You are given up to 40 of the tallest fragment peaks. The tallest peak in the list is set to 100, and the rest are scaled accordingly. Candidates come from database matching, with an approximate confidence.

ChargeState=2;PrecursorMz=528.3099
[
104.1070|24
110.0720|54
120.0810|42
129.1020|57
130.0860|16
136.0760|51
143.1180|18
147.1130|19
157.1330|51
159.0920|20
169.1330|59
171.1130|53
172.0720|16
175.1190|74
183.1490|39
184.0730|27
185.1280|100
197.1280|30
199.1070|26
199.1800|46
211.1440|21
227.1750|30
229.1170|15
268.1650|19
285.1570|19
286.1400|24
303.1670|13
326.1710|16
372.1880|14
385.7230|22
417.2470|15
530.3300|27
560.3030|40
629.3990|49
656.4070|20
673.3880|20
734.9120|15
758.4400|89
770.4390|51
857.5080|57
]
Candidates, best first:
1) TPVEVILER (firm)
Modified residues: none | Formula: C47H82N12O15 | Mass error: +2.8 ppm | Cleavages seen: 6 of 8 | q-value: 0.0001 | Observed mass: 1054.605 Da
Peak annotations: 758.4400 -> y6, 175.1190 -> y1, 857.5080 -> y7, 171.1130 -> a2, 629.3990 -> y5, 530.3300 -> y4, 199.1070 -> b2, 326.1710 -> int PVE, 417.2470 -> y3

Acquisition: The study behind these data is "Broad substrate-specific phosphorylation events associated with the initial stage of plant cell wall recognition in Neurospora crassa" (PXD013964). Material from Neurospora crassa was analysed. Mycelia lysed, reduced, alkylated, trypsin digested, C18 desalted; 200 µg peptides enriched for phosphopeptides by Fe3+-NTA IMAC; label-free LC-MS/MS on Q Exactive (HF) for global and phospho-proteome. Digested with trypsin.